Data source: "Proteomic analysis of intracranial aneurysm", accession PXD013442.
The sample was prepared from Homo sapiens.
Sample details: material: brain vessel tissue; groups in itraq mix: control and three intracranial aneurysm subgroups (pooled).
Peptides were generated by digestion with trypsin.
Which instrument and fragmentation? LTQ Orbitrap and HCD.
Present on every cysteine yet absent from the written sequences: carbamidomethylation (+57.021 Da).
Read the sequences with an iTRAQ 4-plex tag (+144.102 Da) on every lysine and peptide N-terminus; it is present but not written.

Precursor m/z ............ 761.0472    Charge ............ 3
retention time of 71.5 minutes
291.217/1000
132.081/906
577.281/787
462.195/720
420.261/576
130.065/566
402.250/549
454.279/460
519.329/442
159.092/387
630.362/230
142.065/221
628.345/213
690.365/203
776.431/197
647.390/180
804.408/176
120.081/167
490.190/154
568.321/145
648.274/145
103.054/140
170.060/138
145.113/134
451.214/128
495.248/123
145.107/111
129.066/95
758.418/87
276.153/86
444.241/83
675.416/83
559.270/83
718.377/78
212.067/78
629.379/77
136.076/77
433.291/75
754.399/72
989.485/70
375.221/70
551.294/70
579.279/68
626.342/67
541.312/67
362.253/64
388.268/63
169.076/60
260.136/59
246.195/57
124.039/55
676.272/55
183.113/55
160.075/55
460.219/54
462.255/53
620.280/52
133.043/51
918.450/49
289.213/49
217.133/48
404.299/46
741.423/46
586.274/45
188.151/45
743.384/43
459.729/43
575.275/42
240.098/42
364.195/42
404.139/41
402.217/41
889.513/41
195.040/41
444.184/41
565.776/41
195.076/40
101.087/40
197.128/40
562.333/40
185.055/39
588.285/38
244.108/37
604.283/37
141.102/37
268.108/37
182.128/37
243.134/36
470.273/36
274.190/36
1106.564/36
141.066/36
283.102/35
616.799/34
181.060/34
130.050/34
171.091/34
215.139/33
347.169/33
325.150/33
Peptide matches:
#1 MVSDINNAWGCLEQVEK 0.99
PTMs: only the fixed ones | Precursor mass error: +3.3 ppm | Bonds covered: 15 of 16 | From protein: Alpha-actinin-1 (ACTN1, P12814) | Position in protein: 360-376 | Taxon: Homo sapiens | Neutral mass: 2280.120 Da
Annotation:
  291.217 y1
  577.281 b4
  420.261 y2
  402.250 y2-H2O
  519.329 y3
  159.092 immonium W
  630.362 y4-NH3
  690.365 b5
  776.431 y5
  647.390 y4
  804.408 b6
  758.418 y5-H2O
  276.153 b1
  444.241 b3-H2O
  559.270 b4-H2O
  629.379 y4-H2O
  989.485 b8
  375.221 b2
  462.255 b3
  133.043 immonium C(cam)
  918.450 b7
  404.139 WGC internal
  889.513 y6
  244.108 WG internal
  243.134 LE internal
  274.190 y1-NH3
  1106.564 y8
  215.139 LE-CO internal